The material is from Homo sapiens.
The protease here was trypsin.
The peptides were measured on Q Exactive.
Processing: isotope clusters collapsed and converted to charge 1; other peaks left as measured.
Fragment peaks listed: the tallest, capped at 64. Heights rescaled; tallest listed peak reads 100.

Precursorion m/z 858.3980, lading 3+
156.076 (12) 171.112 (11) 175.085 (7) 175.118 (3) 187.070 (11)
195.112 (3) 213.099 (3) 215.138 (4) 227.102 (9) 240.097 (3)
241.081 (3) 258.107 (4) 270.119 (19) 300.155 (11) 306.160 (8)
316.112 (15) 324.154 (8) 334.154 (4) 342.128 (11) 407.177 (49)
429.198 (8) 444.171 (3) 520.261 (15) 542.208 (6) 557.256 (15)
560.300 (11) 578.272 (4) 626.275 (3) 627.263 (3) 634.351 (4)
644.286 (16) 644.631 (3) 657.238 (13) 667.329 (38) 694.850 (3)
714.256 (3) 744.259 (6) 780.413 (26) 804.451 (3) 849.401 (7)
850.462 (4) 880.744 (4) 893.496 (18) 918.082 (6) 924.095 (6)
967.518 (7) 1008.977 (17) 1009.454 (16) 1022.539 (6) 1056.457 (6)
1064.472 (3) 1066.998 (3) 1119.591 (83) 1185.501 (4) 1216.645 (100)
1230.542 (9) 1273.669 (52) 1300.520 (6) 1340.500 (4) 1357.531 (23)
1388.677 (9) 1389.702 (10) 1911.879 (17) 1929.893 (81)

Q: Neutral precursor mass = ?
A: First m/z − 1.00728, then × 3: 2572.172 Da.

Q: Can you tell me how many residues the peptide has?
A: Its length is 24 residues.

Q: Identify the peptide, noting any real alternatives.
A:
#1 IGEEQSPEDAEDGPPELLFIHGGH (99%)

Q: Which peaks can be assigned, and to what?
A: y1 156.08, b2 171.11, int(GE) 187.07, int(PP) 195.11, y2 213.10, int(PE) 227.10, int(EQ-H2O) 240.10, int(EQ) 258.11, y3 270.12, b3 300.16, int(GEE) 316.11, int(PPE) 324.15, int(PED) 342.13, y4 407.18, b4 429.20, int(GEEQ) 444.17, y5 520.26, int(PEDAE) 542.21, b5 557.26, y10++ 560.30, b6-H2O 626.28, b6-NH3 627.26, b6 644.29, int(PEDAED) 657.24, y6 667.33, y13++ 694.85, y7 780.41, y8 893.50, y19++ 1008.98, y9 1022.54, b10 1056.46, y20-NH3++ 1064.47, y10 1119.59, b11 1185.50, y11 1216.65, y23++ 1230.54, y12 1273.67, b12 1300.52, b13-NH3 1340.50, b13 1357.53, y13 1388.68, y18-H2O 1911.88, y18 1929.89

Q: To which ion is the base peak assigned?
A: m/z 1216.645 is labelled y11, which refers to the last 11 residues (PPELLFIHGGH), charge 1+.